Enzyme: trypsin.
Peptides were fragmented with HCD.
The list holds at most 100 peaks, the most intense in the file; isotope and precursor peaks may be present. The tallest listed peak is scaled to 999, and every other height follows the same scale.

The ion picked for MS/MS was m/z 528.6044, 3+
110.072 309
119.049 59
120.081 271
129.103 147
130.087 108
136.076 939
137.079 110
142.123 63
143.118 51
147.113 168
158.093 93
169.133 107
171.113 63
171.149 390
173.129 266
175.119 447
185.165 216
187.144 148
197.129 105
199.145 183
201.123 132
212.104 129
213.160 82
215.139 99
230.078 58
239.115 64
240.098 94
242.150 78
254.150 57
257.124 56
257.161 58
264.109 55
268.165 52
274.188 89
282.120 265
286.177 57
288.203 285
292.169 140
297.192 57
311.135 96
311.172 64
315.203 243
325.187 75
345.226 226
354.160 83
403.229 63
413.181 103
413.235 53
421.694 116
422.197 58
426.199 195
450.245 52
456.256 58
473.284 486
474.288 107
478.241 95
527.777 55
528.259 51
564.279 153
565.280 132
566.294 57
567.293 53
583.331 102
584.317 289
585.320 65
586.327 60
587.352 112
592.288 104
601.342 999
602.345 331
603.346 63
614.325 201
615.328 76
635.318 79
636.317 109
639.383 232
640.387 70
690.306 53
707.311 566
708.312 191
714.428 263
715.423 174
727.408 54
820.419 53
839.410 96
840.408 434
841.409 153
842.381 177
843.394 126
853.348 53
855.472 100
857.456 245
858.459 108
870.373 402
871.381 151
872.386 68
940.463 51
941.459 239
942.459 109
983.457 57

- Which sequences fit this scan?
  SGHPVNDYIQQAVR
Conf.: secure
Next best: none found

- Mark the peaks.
  - 175.119: y_1+
- 274.188: y_2+
- 345.226: y_3+
- 473.284: y_4+
- 601.342: y_5+
- 714.428: y_6+
- 282.120: b_3+
- 478.241: b_5+
- 592.288: b_6+
- 707.311: b_7+
- 354.160: b_7++
- 870.373: b_8+
- 983.457: b_9+
- 158.093: y_1-NH3+
- 257.161: y_2-NH3+
- 456.256: y_4-NH3+
- 584.317: y_5-NH3+
- 264.109: b_3-H2O+
- 853.348: b_8-NH3+
- 450.245: a_5+
- 842.381: a_8+
- 143.118: internal AV-CO
- 169.133: internal PV-CO
- 171.113: internal AV
- 197.129: internal PV
- 230.078: internal ND
- 242.150: internal IQ
- 257.124: internal QQ
- 311.172: internal PVN
- 426.199: internal PVND
- 110.072: immonium H
- 136.076: immonium Y
- 137.079: immonium Y M+1
- 474.288: y_4+ M+1
- 585.320: y_5-NH3+ M+1
- 602.345: y_5+ M+1
- 603.346: y_5+ M+2
- 708.312: b_7+ M+1
- 871.381: b_8+ M+1
- 872.386: b_8+ M+2

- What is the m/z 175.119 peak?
  The annotation at m/z 175.119 is y_1+, which stands for the last residue (R), charge 1+.

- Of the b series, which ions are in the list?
  b3, b5, b6, b7, b8 and b9.

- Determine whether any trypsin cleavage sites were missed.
  Missed cleavages: none.